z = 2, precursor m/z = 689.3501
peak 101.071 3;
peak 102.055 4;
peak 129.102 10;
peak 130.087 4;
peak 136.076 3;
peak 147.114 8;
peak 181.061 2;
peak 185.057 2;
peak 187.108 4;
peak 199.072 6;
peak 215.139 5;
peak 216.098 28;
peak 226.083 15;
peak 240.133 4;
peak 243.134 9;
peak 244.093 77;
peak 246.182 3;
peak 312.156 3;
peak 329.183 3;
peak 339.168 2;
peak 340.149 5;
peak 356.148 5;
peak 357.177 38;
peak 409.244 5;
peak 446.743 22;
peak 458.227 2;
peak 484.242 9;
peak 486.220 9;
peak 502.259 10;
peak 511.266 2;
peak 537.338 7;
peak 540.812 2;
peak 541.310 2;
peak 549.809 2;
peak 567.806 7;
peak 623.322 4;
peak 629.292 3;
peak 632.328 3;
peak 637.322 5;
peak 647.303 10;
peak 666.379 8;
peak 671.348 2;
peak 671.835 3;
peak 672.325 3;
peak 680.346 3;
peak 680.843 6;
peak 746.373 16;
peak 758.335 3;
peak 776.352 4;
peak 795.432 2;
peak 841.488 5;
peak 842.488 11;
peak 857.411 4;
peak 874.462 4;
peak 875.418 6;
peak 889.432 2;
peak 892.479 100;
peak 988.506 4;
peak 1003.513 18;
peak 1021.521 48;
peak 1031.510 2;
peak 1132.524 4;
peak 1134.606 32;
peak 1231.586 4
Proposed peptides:
- NEIEPEEKYVK - 99%
Precursor mass error: +2.4 ppm
Share of listed intensity explained: 85%
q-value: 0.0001
Protein match: Conserved hypothetical archaeal protein (MMP1646, Q6LWR1)
Precursor neutral mass: 1376.686 Da
Stretches of unproven order: none
Peak labels:
892.479: y7
244.093: b2
1021.521: y8
357.177: b3
1134.606: y9
216.098: a2
446.743: y7^2+
1003.513: y8-H2O
746.373: int(PEEKYV)
226.083: b2-H2O
129.102: y1-H2O
647.303: int(PEEKY)
502.259: y8-H2O^2+
243.134: int(EI)
484.242: int(PEEK)
486.220: b4
147.114: y1
666.379: y5
567.806: y9^2+
537.338: y4
215.139: int(EI-CO)
340.149: b3-NH3
356.148: int(EPE)
409.244: y3
130.087: y1-NH3
102.055: imm E
1132.524: b9
623.322: y10-H2O^2+
1231.586: b10
874.462: y7-H2O
329.183: a3
246.182: y2
136.076: imm Y
632.328: y10^2+
680.346: parent-H2O^2+
339.168: b3-H2O
795.432: y6
458.227: a4
511.266: y8^2+

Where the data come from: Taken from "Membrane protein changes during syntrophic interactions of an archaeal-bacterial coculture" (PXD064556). Species in the dataset: Nitratidesulfovibrio vulgaris str. Hildenborough and Methanococcus maripaludis S2. Recorded for this sample: treatment: monoculture; material: whole cells; medium: CCMA medium, anaerobic, 37 °C; time: stationary phase. Digestion protease: trypsin. Instrument used: Orbitrap Exploris 480. Fragmentation used: HCD.